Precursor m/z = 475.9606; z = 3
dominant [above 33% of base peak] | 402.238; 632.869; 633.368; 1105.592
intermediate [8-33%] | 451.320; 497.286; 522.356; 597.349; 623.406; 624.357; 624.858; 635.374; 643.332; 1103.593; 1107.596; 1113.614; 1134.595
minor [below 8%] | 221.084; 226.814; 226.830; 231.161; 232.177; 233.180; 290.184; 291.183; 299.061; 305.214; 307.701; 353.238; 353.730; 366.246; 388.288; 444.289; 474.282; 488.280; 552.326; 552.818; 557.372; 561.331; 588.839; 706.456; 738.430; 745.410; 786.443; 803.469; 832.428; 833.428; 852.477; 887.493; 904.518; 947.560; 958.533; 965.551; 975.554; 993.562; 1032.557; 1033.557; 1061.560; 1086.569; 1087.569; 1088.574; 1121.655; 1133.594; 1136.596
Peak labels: 402.24 is b5(2+), 451.32 is y1, 623.41 is y3, 522.36 is y2, 803.47 is b5, 786.44 is b5-NH3, 947.56 is a7, 975.55 is b7, 965.55 is y7, 557.37 is b2-NH3, 305.21 is intact tag, 488.28 is b7(2+), 474.28 is y7-H2O(2+), 231.16 is b1(2+), 307.70 is b3-NH3(2+), 887.49 is b6-NH3, 958.53 is b7-NH3, 852.48 is y6, 738.43 is y4, 904.52 is b6
Possible sequences:
- [+304.2071]-RLGGDTAK[+304.2071] [99%]
Chemical formula: C49[13C]14H110N14[15N]4O18 | Monoisotopic mass: 1424.8597 Da | Error: +0.2 ppm | Explained intensity: 23% | Bond coverage: 6 of 7 | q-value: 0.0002

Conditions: Enzyme used for proteolysis: trypsin. Acquisition instrument: Orbitrap Fusion Lumos.